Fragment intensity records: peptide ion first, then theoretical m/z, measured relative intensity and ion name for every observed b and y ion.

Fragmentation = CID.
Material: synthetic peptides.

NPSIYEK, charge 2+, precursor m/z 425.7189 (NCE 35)
147.113 (I=12) (y1), 212.103 (I=13) (b2), 276.155 (I=14) (y2), 299.135 (I=2) (b3), 320.171 (I=2) (y5^2), 368.697 (I=100) (y6^2), 412.219 (I=2) (b4), 439.219 (I=31) (y3), 552.303 (I=13) (y4), 575.282 (I=2) (b5),
639.335 (I=34) (y5), 704.325 (I=5) (b6), 736.388 (I=9) (y6)

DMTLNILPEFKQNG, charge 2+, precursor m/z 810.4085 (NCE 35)
247.075 (I=4) (b2), 318.141 (I=2) (y3), 348.122 (I=1) (b3), 410.203 (I=1) (y7^2), 446.236 (I=8) (y4), 461.206 (I=2) (b4), 523.287 (I=6) (y9^2), 575.249 (I=3) (b5), 580.309 (I=2) (y10^2), 593.304 (I=9) (y5),
636.851 (I=9) (y11^2), 651.842 (I=5) (b11^2), 687.375 (I=16) (y12^2), 688.333 (I=16) (b6), 715.871 (I=18) (b12^2), 722.347 (I=8) (y6), 752.895 (I=46) (y13^2), 772.893 (I=100) (b13^2), 801.417 (I=52) (b7), 819.400 (I=38) (y7),
898.470 (I=1) (b8), 932.484 (I=24) (y8), 1027.513 (I=4) (b9), 1045.568 (I=6) (y9), 1159.611 (I=7) (y10), 1174.581 (I=5) (b10), 1272.695 (I=2) (y11), 1302.676 (I=3) (b11), 1373.742 (I=1) (y12), 1430.735 (I=3) (b12),
1544.778 (I=1) (b13)

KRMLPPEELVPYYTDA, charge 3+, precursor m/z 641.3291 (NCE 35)
205.082 (I=4) (y2), 265.168 (I=1) (b4^2), 285.203 (I=1) (b2), 306.130 (I=5) (y3), 313.694 (I=2) (b5^2), 362.220 (I=2) (b6^2), 416.244 (I=2) (b3), 426.742 (I=2) (b7^2), 469.193 (I=6) (y4), 491.263 (I=4) (b8^2),
529.328 (I=6) (b4), 547.805 (I=14) (b9^2), 597.339 (I=100) (b10^2), 626.381 (I=6) (b5), 632.256 (I=33) (y5), 645.866 (I=2) (b11^2), 723.433 (I=2) (b6), 727.397 (I=46) (b12^2), 729.309 (I=25) (y6), 808.929 (I=76) (b13^2),
828.377 (I=4) (y7), 852.476 (I=4) (b7), 859.453 (I=90) (b14^2), 897.443 (I=5) (y15^2), 916.966 (I=61) (b15^2), 941.461 (I=2) (y8), 981.519 (I=1) (b8), 1070.504 (I=1) (y9), 1094.603 (I=2) (b9), 1193.671 (I=1) (b10),
1199.547 (I=1) (y10), 1290.724 (I=1) (b11), 1453.787 (I=1) (b12)

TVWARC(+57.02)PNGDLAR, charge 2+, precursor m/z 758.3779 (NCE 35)
246.156 (I=1) (y2), 323.169 (I=1) (y6^2), 359.240 (I=53) (y3), 387.203 (I=3) (b3), 436.216 (I=1) (b7^2), 458.240 (I=3) (b4), 474.267 (I=2) (y4), 529.762 (I=3) (y9^2), 531.289 (I=4) (y5), 565.280 (I=5) (y10^2),
579.261 (I=2) (b10^2), 614.341 (I=13) (b5), 635.803 (I=2) (b11^2), 645.331 (I=4) (y6), 658.320 (I=7) (y11^2), 671.322 (I=1) (b12^2), 707.854 (I=2) (y12^2), 742.384 (I=23) (y7), 774.372 (I=4) (b6), 871.424 (I=1) (b7),
902.415 (I=25) (y8), 985.467 (I=4) (b8), 1042.489 (I=6) (b9), 1058.516 (I=1) (y9), 1157.516 (I=100) (b10), 1270.600 (I=4) (b11), 1315.632 (I=1) (y11), 1341.637 (I=15) (b12)

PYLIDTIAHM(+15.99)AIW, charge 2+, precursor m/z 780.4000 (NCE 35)
261.123 (I=3) (b2), 318.181 (I=3) (y2), 374.207 (I=6) (b3), 389.218 (I=1) (y3), 429.221 (I=1) (y7^2), 487.292 (I=3) (b4), 536.254 (I=1) (y4), 537.258 (I=1) (y9^2), 586.294 (I=11) (b10^2), 593.800 (I=1) (y10^2),
602.318 (I=6) (b5), 621.813 (I=100) (b11^2), 650.342 (I=1) (y11^2), 673.313 (I=4) (y5), 678.355 (I=36) (b12^2), 703.366 (I=2) (b6), 731.874 (I=1) (y12^2), 744.350 (I=6) (y6), 816.450 (I=2) (b7), 857.434 (I=2) (y7),
887.487 (I=2) (b8), 958.482 (I=5) (y8), 1024.546 (I=3) (b9), 1073.508 (I=7) (y9), 1171.582 (I=1) (b10), 1186.593 (I=4) (y10), 1242.619 (I=17) (b11), 1299.677 (I=3) (y11), 1355.703 (I=13) (b12), 1462.740 (I=1) (y12)

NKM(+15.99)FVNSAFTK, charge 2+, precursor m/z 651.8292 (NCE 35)
243.145 (I=20) (b2), 248.160 (I=11) (y2), 318.662 (I=1) (b5^2), 383.708 (I=1) (y7^2), 390.181 (I=12) (b3), 395.229 (I=10) (y3), 419.200 (I=1) (b7^2), 457.243 (I=1) (y8^2), 466.266 (I=7) (y4), 528.253 (I=1) (b9^2),
530.760 (I=3) (y9^2), 537.249 (I=8) (b4), 553.298 (I=13) (y5), 578.776 (I=2) (b10^2), 594.808 (I=24) (y10^2), 636.317 (I=16) (b5), 667.341 (I=39) (y6), 750.360 (I=7) (b6), 766.409 (I=30) (y7), 837.392 (I=2) (b7),
908.429 (I=6) (b8), 913.478 (I=81) (y8), 1055.498 (I=9) (b9), 1060.513 (I=100) (y9), 1156.546 (I=7) (b10)

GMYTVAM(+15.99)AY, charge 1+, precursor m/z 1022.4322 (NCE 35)
352.133 (I=1) (b3), 400.154 (I=3) (y3), 453.180 (I=2) (b4), 471.191 (I=10) (y4), 552.249 (I=7) (b5), 570.259 (I=7) (y5), 623.286 (I=9) (b6), 671.307 (I=12) (y6), 770.321 (I=31) (b7), 834.370 (I=11) (y7),
841.358 (I=100) (b8), 965.411 (I=1) (y8)

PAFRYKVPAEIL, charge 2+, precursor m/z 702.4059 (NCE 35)
245.186 (I=2) (y2), 316.166 (I=1) (b3), 374.229 (I=1) (y3), 382.216 (I=1) (b6^2), 385.245 (I=1) (y7^2), 431.750 (I=1) (b7^2), 445.266 (I=1) (y4), 472.267 (I=4) (b4), 480.277 (I=2) (b8^2), 515.795 (I=4) (b9^2),
542.318 (I=34) (y5), 580.317 (I=42) (b10^2), 618.361 (I=3) (y10^2), 635.330 (I=3) (b5), 636.859 (I=100) (b11^2), 641.387 (I=7) (y6), 653.880 (I=2) (y11^2), 763.425 (I=15) (b6), 769.482 (I=1) (y7), 862.493 (I=71) (b7),
932.545 (I=1) (y8), 959.546 (I=1) (b8), 1030.583 (I=4) (b9), 1088.646 (I=1) (y9), 1159.626 (I=3) (b10), 1235.715 (I=1) (y10), 1272.710 (I=1) (b11), 1306.752 (I=1) (y11)

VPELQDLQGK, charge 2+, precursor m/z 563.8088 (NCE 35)
197.128 (I=2) (b2), 204.134 (I=3) (y2), 326.171 (I=3) (b3), 332.193 (I=2) (y3), 344.685 (I=1) (y6^2), 401.227 (I=1) (y7^2), 439.255 (I=3) (b4), 445.277 (I=9) (y4), 465.748 (I=1) (y8^2), 514.275 (I=100) (y9^2),
560.304 (I=1) (y5), 567.314 (I=1) (b5), 682.341 (I=6) (b6), 688.362 (I=10) (y6), 795.425 (I=1) (b7), 801.446 (I=11) (y7), 923.483 (I=3) (b8), 930.489 (I=13) (y8), 980.505 (I=1) (b9), 1027.542 (I=3) (y9)